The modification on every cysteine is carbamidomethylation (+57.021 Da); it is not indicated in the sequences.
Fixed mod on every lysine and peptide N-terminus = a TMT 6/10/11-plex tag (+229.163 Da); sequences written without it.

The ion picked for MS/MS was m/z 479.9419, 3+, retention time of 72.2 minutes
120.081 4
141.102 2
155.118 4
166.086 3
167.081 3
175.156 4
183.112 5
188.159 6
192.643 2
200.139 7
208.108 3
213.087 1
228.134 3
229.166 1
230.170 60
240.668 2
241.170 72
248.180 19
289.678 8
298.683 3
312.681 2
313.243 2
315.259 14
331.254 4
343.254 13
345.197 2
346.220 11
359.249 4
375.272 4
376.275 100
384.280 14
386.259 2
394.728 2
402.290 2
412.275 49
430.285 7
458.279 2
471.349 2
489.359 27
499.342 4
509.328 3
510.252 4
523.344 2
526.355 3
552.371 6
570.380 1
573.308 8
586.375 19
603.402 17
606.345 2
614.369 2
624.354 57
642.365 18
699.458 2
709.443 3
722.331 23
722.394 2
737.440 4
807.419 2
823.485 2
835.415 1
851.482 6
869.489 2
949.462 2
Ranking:
1. IS(ph)PDLNIK: firm, 99%
PTMs: phosphorylation on S2
Formula: C56[13C]8H111N12[15N]2O20P
Calculated mass: 1436.8046 Da
Precursor mass error: -0.5 ppm
Share of listed intensity explained: 63%
Backbone bonds with an ion: 6 of 7
Protein: Cell division cycle-associated protein 2 (CDCA2, Q69YH5)
Protein positions: 755-762
Protein's organism: Homo sapiens
Precursor neutral mass: 1436.804 Da
Order not shown by the fragments: P3-D4
Explained peaks: 376.275 y1+ | 230.170 tag ion | 624.354 b4-H3PO4+ | 412.275 b2-H3PO4+ | 489.359 y2+ | 722.331 b4+ | 586.375 y3-NH3+ | 603.402 y3+ | 315.259 a1+ | 343.254 b1+ | 200.139 LN-CO internal | 851.482 b6-H3PO4+ | 510.252 b2+ | 359.249 y1-NH3+ | 737.440 b5-H3PO4+ | 228.134 LN internal | 509.328 b3-H3PO4+ | 699.458 y4-NH3+ | 471.349 y2-H2O+ | 949.462 b6+ | 807.419 a5+ | 213.087 PD internal | 835.415 b5+

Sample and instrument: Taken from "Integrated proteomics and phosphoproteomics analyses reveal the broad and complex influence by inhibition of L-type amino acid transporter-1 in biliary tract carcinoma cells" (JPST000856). Source species: Homo sapiens. The sample: strain: KKU-213; material: biliary tract cancer cells; extract: IMAC phosphopeptide enrichment. Protease for the digest: trypsin. Spectra were acquired on Q Exactive.